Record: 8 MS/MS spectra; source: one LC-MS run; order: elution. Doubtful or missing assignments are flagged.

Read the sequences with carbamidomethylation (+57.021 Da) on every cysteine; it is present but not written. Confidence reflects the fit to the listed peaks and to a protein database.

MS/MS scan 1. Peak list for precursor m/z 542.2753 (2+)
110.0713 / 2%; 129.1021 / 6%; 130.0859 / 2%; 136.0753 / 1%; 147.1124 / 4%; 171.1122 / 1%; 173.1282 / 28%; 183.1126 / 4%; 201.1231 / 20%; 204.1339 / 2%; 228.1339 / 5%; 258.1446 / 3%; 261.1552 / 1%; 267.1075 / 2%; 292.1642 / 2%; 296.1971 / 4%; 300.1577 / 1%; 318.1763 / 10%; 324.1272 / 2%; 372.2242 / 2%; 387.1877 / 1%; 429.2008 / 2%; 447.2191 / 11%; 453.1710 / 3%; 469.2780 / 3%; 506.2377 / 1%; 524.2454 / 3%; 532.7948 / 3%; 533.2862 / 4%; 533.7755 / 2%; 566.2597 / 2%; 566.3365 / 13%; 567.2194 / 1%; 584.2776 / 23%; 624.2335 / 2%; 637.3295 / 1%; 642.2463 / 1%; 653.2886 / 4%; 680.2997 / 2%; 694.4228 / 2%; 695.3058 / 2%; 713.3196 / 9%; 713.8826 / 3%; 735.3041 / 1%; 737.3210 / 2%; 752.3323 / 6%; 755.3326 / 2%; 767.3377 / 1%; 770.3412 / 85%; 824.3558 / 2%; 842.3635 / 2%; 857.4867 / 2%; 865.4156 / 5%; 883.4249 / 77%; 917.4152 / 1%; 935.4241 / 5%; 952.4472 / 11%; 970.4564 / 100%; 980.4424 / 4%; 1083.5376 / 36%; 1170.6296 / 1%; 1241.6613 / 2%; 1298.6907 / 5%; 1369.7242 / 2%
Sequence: no peptide assigned
Neutral mass: 1082.536 Da

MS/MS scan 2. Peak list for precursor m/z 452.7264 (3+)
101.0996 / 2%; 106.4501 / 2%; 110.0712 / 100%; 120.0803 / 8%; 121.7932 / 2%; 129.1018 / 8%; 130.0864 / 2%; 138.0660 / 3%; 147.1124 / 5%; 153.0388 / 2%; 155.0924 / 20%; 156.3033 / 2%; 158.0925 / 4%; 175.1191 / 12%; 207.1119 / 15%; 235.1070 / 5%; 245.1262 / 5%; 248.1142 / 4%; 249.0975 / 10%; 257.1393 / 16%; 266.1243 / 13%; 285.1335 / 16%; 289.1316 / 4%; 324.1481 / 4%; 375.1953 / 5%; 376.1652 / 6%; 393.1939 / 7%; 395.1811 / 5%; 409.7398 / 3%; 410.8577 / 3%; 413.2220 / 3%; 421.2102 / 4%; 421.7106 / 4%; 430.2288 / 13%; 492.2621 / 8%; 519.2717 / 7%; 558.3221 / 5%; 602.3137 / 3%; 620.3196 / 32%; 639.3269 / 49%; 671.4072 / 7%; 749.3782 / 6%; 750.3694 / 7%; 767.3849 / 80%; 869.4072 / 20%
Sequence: not identified
Neutral mass: 1355.157 Da

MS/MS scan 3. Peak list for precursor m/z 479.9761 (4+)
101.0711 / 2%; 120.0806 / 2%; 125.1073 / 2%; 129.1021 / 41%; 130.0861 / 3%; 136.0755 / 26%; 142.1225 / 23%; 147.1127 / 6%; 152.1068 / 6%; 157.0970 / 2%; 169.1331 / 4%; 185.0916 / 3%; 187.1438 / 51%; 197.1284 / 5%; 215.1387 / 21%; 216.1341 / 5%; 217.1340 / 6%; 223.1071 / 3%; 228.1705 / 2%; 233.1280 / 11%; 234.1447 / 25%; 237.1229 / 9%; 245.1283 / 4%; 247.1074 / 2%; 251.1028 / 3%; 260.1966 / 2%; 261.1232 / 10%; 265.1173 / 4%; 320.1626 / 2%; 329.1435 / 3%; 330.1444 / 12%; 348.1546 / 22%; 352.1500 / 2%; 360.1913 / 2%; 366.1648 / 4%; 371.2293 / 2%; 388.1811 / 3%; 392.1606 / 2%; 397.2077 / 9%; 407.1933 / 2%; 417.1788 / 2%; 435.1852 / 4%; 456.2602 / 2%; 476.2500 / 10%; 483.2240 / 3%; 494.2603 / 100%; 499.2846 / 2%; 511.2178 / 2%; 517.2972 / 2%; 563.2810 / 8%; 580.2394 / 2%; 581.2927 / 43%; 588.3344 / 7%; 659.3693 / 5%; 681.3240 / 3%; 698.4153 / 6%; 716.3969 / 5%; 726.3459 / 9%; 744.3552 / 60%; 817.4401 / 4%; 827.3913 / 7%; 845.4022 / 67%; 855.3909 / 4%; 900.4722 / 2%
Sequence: no confident match
Neutral mass: 1915.875 Da

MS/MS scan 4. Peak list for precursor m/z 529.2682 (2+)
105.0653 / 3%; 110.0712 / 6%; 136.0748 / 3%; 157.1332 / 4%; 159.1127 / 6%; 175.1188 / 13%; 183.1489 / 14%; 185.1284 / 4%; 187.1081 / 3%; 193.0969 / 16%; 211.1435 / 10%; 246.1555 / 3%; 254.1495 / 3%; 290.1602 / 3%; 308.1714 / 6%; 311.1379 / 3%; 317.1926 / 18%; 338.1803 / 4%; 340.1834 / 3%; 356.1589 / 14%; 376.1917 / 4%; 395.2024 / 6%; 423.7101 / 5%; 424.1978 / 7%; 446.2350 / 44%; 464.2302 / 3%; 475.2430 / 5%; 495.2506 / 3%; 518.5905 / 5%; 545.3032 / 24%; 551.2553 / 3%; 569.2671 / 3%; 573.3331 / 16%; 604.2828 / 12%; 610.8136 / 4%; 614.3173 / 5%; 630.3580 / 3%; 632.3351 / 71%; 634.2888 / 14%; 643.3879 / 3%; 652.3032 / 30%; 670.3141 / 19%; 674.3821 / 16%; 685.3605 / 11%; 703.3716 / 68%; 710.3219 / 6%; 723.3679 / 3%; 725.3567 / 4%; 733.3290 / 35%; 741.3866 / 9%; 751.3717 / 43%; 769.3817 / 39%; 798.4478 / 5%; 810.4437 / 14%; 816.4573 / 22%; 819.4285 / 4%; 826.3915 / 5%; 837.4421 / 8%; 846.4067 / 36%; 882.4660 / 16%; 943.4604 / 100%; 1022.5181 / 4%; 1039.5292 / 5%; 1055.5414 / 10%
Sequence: unassigned
Neutral mass: 1056.522 Da

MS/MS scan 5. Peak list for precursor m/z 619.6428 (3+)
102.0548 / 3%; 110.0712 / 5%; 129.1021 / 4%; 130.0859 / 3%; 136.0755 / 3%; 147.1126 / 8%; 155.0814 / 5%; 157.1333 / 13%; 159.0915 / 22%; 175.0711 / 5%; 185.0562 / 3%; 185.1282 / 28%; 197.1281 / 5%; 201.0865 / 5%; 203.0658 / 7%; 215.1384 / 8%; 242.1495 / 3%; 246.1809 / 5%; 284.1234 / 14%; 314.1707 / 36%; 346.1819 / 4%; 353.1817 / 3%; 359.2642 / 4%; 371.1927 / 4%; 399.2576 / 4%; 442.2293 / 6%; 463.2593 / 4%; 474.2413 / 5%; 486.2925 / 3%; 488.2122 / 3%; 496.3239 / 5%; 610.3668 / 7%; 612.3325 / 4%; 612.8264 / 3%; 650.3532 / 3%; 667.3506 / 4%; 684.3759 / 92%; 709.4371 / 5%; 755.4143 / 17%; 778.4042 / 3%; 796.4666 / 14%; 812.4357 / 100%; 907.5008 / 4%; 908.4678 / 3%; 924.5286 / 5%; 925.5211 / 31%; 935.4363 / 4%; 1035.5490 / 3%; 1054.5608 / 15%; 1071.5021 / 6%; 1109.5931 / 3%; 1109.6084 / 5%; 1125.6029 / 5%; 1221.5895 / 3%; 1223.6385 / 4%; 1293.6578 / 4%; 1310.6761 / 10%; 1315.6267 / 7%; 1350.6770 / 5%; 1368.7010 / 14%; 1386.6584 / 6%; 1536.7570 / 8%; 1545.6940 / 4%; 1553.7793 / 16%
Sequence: no peptide assigned
Neutral mass: 1855.907 Da

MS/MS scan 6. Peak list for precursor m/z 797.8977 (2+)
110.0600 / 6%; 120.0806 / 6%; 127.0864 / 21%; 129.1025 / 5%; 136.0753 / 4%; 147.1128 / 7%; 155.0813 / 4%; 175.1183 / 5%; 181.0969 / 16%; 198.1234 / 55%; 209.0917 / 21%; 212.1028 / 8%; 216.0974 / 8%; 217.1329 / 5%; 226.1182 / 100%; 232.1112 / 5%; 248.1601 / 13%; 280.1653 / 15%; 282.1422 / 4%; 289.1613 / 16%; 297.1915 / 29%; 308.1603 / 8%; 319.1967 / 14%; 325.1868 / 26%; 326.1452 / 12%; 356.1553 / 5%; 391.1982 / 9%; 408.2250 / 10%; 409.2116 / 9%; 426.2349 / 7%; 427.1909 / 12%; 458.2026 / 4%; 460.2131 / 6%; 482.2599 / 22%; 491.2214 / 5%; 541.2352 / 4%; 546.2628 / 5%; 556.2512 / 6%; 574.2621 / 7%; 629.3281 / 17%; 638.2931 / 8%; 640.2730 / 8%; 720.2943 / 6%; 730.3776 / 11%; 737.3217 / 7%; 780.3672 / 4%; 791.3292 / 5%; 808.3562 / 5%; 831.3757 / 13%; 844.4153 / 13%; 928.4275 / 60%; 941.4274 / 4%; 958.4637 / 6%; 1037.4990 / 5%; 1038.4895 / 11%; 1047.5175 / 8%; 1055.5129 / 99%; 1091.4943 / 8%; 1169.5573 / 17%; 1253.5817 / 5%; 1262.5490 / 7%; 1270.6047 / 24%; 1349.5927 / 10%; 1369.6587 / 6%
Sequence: unassigned
Neutral mass: 1593.781 Da

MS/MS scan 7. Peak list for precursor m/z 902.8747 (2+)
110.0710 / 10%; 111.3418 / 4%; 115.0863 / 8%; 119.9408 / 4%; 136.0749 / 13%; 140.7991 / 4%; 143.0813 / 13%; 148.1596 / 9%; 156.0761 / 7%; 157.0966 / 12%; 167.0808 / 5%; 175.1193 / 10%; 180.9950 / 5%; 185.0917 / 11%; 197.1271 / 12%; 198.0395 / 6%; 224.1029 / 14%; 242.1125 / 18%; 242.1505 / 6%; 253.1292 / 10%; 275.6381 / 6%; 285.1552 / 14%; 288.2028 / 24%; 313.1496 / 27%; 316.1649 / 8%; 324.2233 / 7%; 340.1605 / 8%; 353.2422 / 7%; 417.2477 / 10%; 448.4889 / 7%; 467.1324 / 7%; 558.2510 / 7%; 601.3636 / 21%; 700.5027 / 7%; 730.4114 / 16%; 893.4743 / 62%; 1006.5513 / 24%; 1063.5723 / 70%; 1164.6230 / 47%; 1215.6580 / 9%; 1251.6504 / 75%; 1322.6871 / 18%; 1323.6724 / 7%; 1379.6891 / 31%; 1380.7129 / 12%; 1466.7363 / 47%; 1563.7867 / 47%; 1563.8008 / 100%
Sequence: unidentified
Neutral mass: 1803.735 Da

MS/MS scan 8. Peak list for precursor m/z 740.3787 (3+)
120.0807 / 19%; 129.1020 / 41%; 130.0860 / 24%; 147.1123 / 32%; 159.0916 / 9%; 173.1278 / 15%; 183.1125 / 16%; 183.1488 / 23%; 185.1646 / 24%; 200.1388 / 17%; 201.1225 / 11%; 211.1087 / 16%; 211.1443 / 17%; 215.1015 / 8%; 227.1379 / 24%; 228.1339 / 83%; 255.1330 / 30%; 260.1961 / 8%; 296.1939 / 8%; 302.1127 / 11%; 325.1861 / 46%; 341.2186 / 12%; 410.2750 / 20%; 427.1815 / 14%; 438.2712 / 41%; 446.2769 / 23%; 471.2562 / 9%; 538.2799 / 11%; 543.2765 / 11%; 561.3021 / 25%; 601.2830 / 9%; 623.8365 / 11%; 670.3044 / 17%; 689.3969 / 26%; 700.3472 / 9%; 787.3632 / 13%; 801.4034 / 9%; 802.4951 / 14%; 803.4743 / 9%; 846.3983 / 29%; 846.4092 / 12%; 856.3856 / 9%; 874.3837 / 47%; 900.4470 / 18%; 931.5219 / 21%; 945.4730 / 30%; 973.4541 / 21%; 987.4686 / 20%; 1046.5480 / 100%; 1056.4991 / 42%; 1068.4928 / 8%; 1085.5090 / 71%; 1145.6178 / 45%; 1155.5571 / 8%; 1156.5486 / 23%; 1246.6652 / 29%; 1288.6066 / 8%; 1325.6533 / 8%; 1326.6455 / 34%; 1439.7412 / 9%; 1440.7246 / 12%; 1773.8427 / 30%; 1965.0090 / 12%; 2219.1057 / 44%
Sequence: unidentified
Neutral mass: 2218.114 Da

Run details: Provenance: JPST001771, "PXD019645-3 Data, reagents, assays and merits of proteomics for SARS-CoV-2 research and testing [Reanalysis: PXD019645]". Sample details: material: cells. Proteins were subjected to digestion with trypsin. The instrument used was Orbitrap Fusion Lumos.